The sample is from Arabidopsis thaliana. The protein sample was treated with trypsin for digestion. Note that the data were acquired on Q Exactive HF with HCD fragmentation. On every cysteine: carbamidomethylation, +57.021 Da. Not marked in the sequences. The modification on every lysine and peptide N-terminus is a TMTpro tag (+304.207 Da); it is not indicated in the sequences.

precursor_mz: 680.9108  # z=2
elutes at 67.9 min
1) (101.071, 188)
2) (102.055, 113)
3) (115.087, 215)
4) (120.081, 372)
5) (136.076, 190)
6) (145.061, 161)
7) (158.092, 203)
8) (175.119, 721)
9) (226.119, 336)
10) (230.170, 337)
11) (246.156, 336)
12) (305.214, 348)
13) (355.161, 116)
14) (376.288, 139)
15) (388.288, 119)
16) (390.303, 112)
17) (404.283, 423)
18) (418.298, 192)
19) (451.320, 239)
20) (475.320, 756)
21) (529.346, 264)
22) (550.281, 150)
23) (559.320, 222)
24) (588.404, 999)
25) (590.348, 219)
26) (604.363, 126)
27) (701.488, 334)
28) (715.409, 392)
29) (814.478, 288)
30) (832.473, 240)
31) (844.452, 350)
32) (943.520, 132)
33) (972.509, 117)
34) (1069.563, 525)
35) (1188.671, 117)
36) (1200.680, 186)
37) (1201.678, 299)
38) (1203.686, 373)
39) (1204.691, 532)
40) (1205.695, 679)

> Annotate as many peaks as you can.
101.071 → imm Q
102.055 → imm E
158.092 → y1-17
175.119 → y1
305.214 → tag ion
390.303 → a1
418.298 → b1
529.346 → y4
604.363 → b3
814.478 → y7
832.473 → b5
943.520 → y8

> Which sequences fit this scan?
IEGVELQLR 0.99
Likely co-fragmented peptide: VALLSGQPQEGVAIEAR (3+, m/z 681.39): y2 246.156, b2 475.320, y5 559.320, b3 588.404, b4 701.488, y7 715.409, y8 844.452, y9 972.509, y10 1069.563